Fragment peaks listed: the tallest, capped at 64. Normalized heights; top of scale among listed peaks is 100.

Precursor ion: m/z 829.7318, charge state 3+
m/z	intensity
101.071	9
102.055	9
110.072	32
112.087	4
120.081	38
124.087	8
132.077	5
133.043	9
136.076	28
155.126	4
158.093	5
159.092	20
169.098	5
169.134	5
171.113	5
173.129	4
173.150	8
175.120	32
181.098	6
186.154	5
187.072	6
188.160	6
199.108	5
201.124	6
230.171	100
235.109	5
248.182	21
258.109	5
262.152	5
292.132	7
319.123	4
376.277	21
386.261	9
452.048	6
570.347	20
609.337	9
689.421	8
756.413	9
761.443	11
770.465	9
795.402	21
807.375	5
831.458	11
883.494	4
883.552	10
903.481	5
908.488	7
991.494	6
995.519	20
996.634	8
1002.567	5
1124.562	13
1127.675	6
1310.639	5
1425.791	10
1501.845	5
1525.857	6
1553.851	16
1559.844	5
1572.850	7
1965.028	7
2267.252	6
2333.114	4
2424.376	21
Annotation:
y1	175.120
y2	262.152
y5	609.337
y7	795.402
y8	908.488
y9	995.519
y10	1124.562
y11	1310.639
b2	187.072
b5	756.413
b6	903.481
y1-17	158.093
internal GEA	258.109
internal DPK(tmt)	570.347
internal PK(tmt)DFN	831.458
internal PK(tmt)DFNC(cam)	991.494
immonium E	102.055
immonium R-17	112.087
immonium F	120.081
immonium C(cam)	133.043
immonium Y	136.076
immonium W	159.092
tag ion	230.171
Leading candidate: ADPK(tmt)DFNC(cam)WESLGEAYLSR [99%]
PTMs: a TMT 6/10/11-plex tag on K4 and carbamidomethylation on C8
Molecular formula: C107[13C]4H164N27[15N]O35S
Precursor error: -0.1 ppm
Bonds covered: 11 of 18
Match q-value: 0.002
From protein: Superkiller complex protein 3 (SKIC3, Q6PGP7)

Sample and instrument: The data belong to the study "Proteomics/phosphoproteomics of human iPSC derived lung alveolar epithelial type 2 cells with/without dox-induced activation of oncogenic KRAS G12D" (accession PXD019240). The specimen is from Homo sapiens. Recorded for this sample: strain: iPSC line with NKX2-1 GFP and SFTPC tdTomato reporters; material: iPSC-derived alveolar epithelial type 2 cells; genotype: doxycycline-inducible KRAS G12D in AAVS1; extract: whole proteome; tmt mix: doxycycline vs vehicle. The digestion used trypsin. Measured on Q Exactive HF-X. Processing: isotope clusters collapsed and converted to charge 1; other peaks left as measured.